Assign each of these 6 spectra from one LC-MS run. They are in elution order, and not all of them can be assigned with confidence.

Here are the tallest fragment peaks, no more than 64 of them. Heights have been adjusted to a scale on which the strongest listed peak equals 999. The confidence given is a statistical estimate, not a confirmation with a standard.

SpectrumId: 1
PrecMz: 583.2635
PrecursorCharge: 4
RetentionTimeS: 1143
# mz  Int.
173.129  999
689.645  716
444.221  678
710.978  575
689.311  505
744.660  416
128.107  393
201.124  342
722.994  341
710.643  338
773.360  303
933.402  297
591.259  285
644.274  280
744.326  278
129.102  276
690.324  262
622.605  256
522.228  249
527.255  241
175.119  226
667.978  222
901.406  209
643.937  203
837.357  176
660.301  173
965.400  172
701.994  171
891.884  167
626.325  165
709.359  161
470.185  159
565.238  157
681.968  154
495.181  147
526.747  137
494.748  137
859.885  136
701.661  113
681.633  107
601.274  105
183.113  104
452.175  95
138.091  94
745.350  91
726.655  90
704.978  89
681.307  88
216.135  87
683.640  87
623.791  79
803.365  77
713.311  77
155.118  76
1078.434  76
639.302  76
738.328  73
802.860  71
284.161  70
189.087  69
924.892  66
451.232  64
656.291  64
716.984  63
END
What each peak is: nothing assigned
Likeliest peptide: none found

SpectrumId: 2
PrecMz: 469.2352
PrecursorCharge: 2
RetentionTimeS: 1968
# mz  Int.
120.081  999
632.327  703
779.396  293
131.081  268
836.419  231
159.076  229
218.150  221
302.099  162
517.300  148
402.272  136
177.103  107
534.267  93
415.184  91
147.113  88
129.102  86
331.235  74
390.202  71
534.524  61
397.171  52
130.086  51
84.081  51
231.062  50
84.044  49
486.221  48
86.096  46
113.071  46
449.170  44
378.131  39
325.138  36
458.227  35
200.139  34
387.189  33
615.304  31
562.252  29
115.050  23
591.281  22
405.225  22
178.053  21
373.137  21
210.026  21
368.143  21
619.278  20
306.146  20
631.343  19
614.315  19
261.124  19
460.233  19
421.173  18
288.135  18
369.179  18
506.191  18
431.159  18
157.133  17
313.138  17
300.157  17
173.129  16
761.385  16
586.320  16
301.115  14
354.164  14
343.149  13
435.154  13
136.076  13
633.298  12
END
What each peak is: nothing assigned
Likeliest peptide: unidentified
Seems to contain ions of: TGFNDAIAK, 2+, precursor 468.74. Ions: y1 147.113, b2 159.076, y2 218.150, b3 306.146, y3 331.235, y4 402.272, y5 517.300, y6 631.343

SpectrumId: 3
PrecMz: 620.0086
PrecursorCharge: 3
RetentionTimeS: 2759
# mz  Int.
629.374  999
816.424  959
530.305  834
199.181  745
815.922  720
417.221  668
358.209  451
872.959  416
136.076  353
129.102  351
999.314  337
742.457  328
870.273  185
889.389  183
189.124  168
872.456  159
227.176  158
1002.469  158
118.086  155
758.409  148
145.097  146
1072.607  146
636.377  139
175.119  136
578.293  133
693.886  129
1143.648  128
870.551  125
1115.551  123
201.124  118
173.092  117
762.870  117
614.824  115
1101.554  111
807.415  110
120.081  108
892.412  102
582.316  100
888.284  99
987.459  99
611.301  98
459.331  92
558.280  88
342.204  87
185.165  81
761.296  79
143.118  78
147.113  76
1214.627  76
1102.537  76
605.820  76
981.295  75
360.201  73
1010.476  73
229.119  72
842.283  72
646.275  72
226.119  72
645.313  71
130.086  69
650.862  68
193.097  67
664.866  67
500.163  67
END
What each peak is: nothing assigned
Likeliest peptide: no peptide assigned

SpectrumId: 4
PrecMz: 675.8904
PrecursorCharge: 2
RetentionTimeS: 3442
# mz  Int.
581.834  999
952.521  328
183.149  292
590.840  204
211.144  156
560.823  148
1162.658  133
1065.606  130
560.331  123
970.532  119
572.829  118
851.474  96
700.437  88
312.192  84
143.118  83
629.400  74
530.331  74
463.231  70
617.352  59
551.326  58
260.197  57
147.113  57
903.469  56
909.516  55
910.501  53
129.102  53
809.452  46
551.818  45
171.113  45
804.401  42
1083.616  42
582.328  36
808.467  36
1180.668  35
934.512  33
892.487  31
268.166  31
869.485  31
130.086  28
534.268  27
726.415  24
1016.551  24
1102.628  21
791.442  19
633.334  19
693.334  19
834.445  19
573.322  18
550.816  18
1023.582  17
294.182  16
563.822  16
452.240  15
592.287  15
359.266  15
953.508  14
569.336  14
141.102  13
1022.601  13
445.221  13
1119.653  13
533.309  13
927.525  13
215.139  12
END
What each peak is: nothing assigned
Likeliest peptide: none found

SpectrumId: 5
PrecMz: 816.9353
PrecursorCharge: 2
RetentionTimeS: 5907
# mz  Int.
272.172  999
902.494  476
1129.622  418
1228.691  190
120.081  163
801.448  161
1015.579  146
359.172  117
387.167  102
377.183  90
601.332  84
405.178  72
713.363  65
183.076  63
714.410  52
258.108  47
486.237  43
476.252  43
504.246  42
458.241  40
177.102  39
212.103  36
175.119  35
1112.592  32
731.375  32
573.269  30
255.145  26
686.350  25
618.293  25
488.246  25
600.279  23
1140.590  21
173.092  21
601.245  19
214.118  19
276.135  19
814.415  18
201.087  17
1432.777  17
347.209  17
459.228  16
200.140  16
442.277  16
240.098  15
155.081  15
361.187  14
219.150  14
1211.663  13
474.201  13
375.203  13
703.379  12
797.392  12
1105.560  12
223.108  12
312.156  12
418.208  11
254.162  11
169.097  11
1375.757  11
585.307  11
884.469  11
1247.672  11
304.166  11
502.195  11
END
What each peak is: nothing assigned
Likeliest peptide: no confident match

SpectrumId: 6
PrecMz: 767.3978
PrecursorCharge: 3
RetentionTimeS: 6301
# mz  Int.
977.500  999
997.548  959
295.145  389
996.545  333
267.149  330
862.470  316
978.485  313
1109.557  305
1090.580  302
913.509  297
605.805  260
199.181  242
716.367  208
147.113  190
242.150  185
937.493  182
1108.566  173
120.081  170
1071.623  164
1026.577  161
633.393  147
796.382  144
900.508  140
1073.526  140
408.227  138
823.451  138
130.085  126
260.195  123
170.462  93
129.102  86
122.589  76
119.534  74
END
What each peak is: nothing assigned
Likeliest peptide: unassigned

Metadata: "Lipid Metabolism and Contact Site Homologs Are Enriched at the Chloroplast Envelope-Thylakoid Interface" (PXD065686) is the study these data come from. In terms of species, the sample is from Lathyrus oleraceus. Experimental condition: material: chloroplast membrane fraction; extract: sucrose gradient membrane fraction, in-gel tryptic digest. Proteins were subjected to digestion with trypsin. The mass spectrometer used for acquisition was Orbitrap Eclipse.